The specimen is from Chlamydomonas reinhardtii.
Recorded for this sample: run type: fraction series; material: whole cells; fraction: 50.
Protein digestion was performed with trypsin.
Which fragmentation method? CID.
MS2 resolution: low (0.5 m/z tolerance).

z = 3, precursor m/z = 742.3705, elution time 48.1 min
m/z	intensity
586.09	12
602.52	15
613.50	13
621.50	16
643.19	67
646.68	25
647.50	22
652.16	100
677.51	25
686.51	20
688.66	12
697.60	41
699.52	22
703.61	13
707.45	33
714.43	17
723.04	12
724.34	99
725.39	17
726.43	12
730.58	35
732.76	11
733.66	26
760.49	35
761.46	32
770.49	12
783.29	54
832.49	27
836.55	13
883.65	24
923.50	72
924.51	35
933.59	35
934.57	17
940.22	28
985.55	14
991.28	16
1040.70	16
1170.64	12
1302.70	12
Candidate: RGGVGWFYPGSGATADSVIAEK (good)
Modifications: none
Chemical formula: C100H149N27O31
Calculated monoisotopic mass: 2224.0913 Da
Bond coverage: 8 of 21
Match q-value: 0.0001
From protein: Histone deacetylase domain-containing protein (CHLRE_11g477800v5, A0A2K3D8H4)
Residues: 704-725
Organism: Chlamydomonas reinhardtii
Measured neutral mass: 2224.090 Da
Fragment matches: 761.46: y7, 832.49: y8, 933.59: y9, 1302.70: y14, 652.16: y14^2, 733.66: y15^2, 613.50: b6, 760.49: b7, 923.50: b8, 697.60: b14^2, 883.65: b18^2, 940.22: b19^2, 602.52: b12-H2O^2, 924.51: b8 isotope, 934.57: y9 isotope